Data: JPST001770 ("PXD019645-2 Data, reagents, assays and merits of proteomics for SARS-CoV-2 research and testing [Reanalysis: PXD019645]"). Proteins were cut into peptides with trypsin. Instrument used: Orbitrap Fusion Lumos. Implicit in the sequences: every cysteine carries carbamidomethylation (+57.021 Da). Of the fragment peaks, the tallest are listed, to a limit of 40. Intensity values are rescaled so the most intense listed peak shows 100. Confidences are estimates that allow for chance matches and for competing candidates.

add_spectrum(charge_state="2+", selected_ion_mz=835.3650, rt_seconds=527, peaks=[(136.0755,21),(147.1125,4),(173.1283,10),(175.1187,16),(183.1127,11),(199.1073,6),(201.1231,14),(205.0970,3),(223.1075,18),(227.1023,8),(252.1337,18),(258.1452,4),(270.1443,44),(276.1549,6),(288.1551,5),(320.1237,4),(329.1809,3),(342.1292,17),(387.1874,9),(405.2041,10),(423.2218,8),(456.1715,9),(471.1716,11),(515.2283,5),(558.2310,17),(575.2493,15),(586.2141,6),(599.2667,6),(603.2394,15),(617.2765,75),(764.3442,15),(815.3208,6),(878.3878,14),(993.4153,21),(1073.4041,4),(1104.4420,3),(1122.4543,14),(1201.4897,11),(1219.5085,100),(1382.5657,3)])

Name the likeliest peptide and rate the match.
ISSYPEDNFPDEEK (0.99)

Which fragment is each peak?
{"1219.5085": "y10+", "617.2765": "y5+", "270.1443": "b3-H2O+", "136.0755": "imm Y", "993.4153": "y8+", "342.1292": "int. PED", "764.3442": "y6+", "603.2394": "int. PEDNF", "878.3878": "y7+", "1122.4543": "y9+", "201.1231": "b2+", "183.1127": "b2-H2O+", "471.1716": "int. PDEE", "1201.4897": "y10-H2O+", "173.1283": "a2+", "456.1715": "int. PEDN", "387.1874": "y3-H2O+", "227.1023": "int. PE", "599.2667": "y5-H2O+", "199.1073": "int. PE-CO", "276.1549": "y2+", "288.1551": "b3+", "258.1452": "y2-H2O+", "147.1125": "y1+", "1104.4420": "y9-H2O+", "1382.5657": "y11+"}

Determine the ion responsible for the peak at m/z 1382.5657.
m/z 1382.5657, ion y11+, the last 11 residues (YPEDNFPDEEK), charge 1+.

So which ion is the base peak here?
The signal at m/z 1219.5085 is annotated y10+: the last 10 residues (PEDNFPDEEK), charge 1+.

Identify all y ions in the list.
y1, y2, y5, y6, y7, y8, y9, y10 and y11.

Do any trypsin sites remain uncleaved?
Zero missed sites.